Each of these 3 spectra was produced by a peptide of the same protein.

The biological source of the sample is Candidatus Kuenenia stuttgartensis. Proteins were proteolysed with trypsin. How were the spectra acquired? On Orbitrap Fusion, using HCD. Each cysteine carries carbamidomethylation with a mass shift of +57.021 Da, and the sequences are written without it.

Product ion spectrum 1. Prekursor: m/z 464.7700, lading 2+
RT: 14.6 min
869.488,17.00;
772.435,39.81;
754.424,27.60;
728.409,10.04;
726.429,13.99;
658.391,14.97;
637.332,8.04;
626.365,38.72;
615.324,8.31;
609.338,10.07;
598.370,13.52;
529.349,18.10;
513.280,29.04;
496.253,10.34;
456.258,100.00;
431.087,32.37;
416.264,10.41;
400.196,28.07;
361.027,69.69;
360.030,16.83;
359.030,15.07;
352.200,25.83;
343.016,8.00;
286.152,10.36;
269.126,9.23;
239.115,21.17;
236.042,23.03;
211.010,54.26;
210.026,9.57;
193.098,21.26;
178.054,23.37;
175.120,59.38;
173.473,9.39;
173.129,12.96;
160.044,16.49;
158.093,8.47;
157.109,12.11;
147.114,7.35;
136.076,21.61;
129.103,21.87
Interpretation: RNEILQR
Match confidence: 0.99
Other candidates: none
Explained peaks:
m/z 157.11: y_1-H2O+
m/z 158.09: y_1-NH3+
m/z 175.12: y_1+
m/z 286.15: y_2-NH3+
m/z 400.20: b_3+
m/z 416.26: y_3+
m/z 456.26: precursor-NH3++
m/z 496.25: b_4-NH3+
m/z 513.28: b_4+
m/z 529.35: y_4+
m/z 598.37: a_5+
m/z 609.34: b_5-NH3+
m/z 626.37: b_5+
m/z 658.39: y_5+
m/z 726.43: a_6+
m/z 754.42: b_6+
m/z 772.44: y_6+

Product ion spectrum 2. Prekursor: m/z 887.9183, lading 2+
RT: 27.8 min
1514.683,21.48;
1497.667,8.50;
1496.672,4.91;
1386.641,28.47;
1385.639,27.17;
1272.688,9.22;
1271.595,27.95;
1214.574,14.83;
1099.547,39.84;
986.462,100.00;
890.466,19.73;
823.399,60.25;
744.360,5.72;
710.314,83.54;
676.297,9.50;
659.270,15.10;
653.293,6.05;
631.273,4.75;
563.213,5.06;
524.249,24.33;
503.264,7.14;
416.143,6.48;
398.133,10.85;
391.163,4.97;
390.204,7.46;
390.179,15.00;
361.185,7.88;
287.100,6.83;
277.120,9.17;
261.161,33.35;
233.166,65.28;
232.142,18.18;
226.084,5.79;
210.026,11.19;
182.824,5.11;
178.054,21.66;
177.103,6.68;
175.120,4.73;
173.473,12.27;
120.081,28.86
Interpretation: LFENGDIYLGEYEGR
Match confidence: 0.99
Other candidates: none
Explained peaks:
m/z 120.08: imm(F)
m/z 175.12: y_1+
m/z 232.14: y_2+
m/z 233.17: a_2+
m/z 261.16: b_2+
m/z 277.12: internal FE
m/z 287.10: internal NGD
m/z 361.19: y_3+
m/z 390.20: b_3+
m/z 391.16: internal FEN
m/z 416.14: internal ENGD
m/z 524.25: y_4+
m/z 653.29: y_5+
m/z 659.27: b_6-NH3+
m/z 676.30: b_6+
m/z 710.31: y_6+
m/z 823.40: y_7+
m/z 986.46: y_8+
m/z 1099.55: y_9+
m/z 1214.57: y_10+
m/z 1271.60: y_11+
m/z 1385.64: y_12+
m/z 1386.64: y_12+ 13C
m/z 1496.67: y_13-H2O+
m/z 1497.67: y_13-NH3+
m/z 1514.68: y_13+

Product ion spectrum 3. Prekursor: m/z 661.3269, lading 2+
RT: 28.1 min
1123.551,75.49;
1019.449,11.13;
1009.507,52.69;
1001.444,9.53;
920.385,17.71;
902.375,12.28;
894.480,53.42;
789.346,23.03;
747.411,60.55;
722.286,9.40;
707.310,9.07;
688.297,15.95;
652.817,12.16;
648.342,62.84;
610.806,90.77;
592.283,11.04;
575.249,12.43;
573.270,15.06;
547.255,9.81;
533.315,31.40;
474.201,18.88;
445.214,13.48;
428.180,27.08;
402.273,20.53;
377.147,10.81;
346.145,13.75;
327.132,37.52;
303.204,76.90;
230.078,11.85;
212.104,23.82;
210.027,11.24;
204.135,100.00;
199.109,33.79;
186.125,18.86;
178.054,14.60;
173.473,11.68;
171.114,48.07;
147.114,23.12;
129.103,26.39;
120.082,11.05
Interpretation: TPNDFVDMVVGK
Match confidence: 0.99
Other candidates: none
Explained peaks:
m/z 120.08: imm(F)
m/z 129.10: y_1-H2O+
m/z 147.11: y_1+
m/z 171.11: a_2+
m/z 186.13: y_2-H2O+
m/z 199.11: b_2+
m/z 204.14: y_2+
m/z 212.10: internal PN
m/z 230.08: internal ND
m/z 303.20: y_3+
m/z 327.13: internal PND
m/z 346.15: internal VDM
m/z 377.15: internal NDF
m/z 402.27: y_4+
m/z 428.18: b_4+
m/z 445.21: internal VDMV
m/z 474.20: internal PNDF
m/z 533.32: y_5+
m/z 547.26: a_5+
m/z 573.27: internal PNDFV
m/z 575.25: b_5+
m/z 610.81: y_11++
m/z 648.34: y_6+
m/z 652.82: precursor-NH3++
m/z 688.30: internal PNDFVD
m/z 747.41: y_7+
m/z 789.35: b_7+
m/z 894.48: y_8+
m/z 902.38: b_8-H2O+
m/z 920.39: b_8+
m/z 1001.44: b_9-H2O+
m/z 1009.51: y_9+
m/z 1019.45: b_9+
m/z 1123.55: y_10+

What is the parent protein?
Methionine--tRNA ligase (metG, Q1PYG9, Kuenenia stuttgartiensis).

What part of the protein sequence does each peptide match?
TPNDFVDMVVGK (67-78), LFENGDIYLGEYEGR (112-126), RNEILQR (188-194).

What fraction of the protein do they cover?
34 of 520 residues covered (7%).